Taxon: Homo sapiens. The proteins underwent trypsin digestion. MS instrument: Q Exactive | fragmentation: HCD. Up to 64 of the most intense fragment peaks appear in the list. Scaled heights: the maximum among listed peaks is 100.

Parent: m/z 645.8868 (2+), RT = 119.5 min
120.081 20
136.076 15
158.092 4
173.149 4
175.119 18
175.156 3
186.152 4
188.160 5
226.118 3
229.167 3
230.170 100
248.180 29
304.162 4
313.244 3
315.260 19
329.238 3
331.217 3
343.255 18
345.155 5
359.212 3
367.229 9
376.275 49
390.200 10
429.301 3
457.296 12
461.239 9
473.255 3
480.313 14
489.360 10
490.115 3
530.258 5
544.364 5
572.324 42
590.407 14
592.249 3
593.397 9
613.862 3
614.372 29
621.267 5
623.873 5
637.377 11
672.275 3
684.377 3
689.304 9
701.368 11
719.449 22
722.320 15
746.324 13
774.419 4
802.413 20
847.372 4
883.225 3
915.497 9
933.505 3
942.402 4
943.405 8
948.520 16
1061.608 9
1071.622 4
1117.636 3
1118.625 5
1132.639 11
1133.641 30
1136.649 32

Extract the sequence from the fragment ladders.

Precursor neutral mass is 1289.759 Da (m/z 645.8868, charge state 2+).

y ladder, read from the C-terminal end, beginning with water plus a proton (19.018):
y1 376.275: +357.257 = K(+229.16)
y2 489.360: +113.085 = L/I
y3 590.407: +101.047 = T
y4 719.449: +129.042 = E
y6 948.520: +229.071 = perhaps D + N (order unknown)
End of the y ladder to MH+: 342.25 = L/I with the terminal +229.16

b series, N-terminal residue first, counted from a proton (1.007):
b1 343.255: +342.248 = L/I with the terminal +229.16
b2 457.296: +114.041 = N
b3 572.324: +115.028 = D
b4 701.368: +129.044 = E
b5 802.413: +101.045 = T
b6 915.497: +113.084 = L/I
Delta mass, final b ion to full peptide (MH+ minus water): 357.26 = K(+229.16)

It matches (+229.16)-LNDETIK(+229.16), which is 1289.760 Da by calculation. The masses do not tell L from I, so that choice is not read from the ladders.

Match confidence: confident, 99%
Matched peaks: cleaved tag 230.170, a1 315.260, b1 343.255, y1 376.275, a2 429.301, b2 457.296, y2 489.360, b3 572.324, y3 590.407, parent-NH3 2+ 637.377, b4 701.368, y4 719.449, a5 774.419, b5 802.413, b6 915.497, y6 948.520